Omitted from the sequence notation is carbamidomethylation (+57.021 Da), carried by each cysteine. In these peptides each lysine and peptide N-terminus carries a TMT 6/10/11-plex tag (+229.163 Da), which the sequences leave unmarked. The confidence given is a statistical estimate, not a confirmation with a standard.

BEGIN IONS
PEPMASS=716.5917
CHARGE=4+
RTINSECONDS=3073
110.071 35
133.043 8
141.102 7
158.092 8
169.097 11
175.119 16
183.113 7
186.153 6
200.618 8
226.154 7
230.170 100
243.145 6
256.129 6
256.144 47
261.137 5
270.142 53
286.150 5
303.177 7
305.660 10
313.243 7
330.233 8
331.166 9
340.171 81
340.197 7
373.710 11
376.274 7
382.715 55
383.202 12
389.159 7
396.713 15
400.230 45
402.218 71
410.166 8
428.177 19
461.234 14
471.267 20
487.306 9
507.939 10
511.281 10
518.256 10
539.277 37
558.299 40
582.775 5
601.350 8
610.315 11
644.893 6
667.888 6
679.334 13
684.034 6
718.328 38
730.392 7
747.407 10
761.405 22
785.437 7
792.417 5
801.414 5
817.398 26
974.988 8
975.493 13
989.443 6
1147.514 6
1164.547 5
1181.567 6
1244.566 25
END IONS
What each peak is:
mz,ion
175.119,y1 +R
303.177,y3 +AG
400.230,y4 +P
200.618,y4++
471.267,y5 +A
558.299,y6 +S
718.328,y7 +C
817.398,y8 +V
989.443,y10 +GD
1147.514,y12 +GT
1244.566,y13 +P
801.414,y14++ +K
402.218,b2 +GD
539.277,b3 +H
270.142,b3++
610.315,b4 +A
305.660,b4++
389.159,b5++ +S[Phospho]
158.092,y1-NH3
286.150,y3-NH3
383.202,y4-NH3
261.137,b3-H2O++
679.334,b5-H3PO4
340.171,b5-H3PO4++
792.417,b6-H3PO4
396.713,b6-H3PO4++
461.234,b7-H3PO4++
518.256,b8-H3PO4++
1164.547,b9-H3PO4
582.775,b9-H3PO4++
761.405,b10-H3PO4++
974.988,b15-H3PO4++
511.281,a3
141.102,int(AP-CO)
169.097,int(AP)
256.129,int(PGT)
428.177,int(PGTGD)
487.306,int(EK)
601.350,int(NEK)
730.392,int(ENEK)
110.071,imm(H)
133.043,imm(C(cam))
230.170,intact tag
975.493,b15-H3PO4++ isotope
Best candidate: GDHAS[Phospho]LENEKPGTGDVCSAPAGR [very high]
PTMs: phosphorylation on S5
Intensity explained: 79%
Protein match: Raftlin (RFTN1, Q14699)
Taxon: Homo sapiens
Observed mass: 2862.338 Da

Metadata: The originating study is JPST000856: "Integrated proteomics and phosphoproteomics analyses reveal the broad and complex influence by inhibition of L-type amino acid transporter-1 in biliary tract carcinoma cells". The origin of the sample is Homo sapiens. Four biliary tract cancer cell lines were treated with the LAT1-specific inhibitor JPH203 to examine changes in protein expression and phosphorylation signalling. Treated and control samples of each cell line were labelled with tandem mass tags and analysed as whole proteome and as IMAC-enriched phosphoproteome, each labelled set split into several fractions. Recorded for this sample: strain: HuCCT1; material: biliary tract cancer cells; extract: IMAC phosphopeptide enrichment. Digest: trypsin. Mass spectrometer: Q Exactive.